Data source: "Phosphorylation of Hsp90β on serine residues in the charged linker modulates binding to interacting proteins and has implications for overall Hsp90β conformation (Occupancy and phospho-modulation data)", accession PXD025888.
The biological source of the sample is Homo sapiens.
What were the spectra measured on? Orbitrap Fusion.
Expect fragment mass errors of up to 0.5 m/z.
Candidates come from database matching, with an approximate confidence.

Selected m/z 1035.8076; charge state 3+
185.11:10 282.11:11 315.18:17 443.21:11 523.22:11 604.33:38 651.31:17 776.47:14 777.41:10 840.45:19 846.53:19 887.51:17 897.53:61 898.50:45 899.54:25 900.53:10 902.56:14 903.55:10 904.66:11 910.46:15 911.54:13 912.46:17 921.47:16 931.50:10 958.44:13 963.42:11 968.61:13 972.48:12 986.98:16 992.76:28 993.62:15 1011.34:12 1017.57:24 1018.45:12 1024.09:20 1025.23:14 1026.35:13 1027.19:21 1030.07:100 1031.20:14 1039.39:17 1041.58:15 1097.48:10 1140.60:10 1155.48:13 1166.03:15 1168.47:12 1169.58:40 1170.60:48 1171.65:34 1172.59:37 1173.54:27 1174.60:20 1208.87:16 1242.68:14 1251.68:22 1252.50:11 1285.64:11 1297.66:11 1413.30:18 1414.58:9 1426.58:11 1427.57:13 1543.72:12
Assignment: EQR(+10)EEEVEEEEK(+8)EEDEEK(+8)GDWK(+8)PR(+10)
ID confidence: almost certain
Chemical formula: C96[13C]30H193N21[15N]14O54 | Calculated mass: 3104.4023 Da | Cleavages seen: 15 of 23 | Protein: HIRA-interacting protein 3 (HIRIP3, Q9BW71) | Location: 237-260 | Taxon: Homo sapiens | Neutral mass: 3104.401 Da | Residues the ladder does not order: E1-V7, G19-D20, W21-K22
Ion assignments: 185.11 y1 +R(+10) | 282.11 y2 +P | 604.33 y4 +WK(+8) | 776.47 y6 +GD | 912.46 y7 +K(+8) | 1041.58 y8 +E | 1170.60 y9 +E | 1285.64 y10 +D | 1414.58 y11 +E | 1543.72 y12 +E | 840.45 y13 2+ +K(+8) | 910.46 b7 | 1039.39 b8 +E | 1168.47 b9 +E | 1297.66 b10 +E | 1426.58 b11 +E | 846.53 b13 2+ +K(+8)E | 968.61 b15 2+ +ED | 1097.48 b17 2+ +EE | 1251.68 b20 2+ +K(+8)GD | 1024.09 b16-H2O 2+ | 1242.68 b20-H2O 2+ | 1030.07 precursor-H2O 3+ | 1171.65 y9 isotope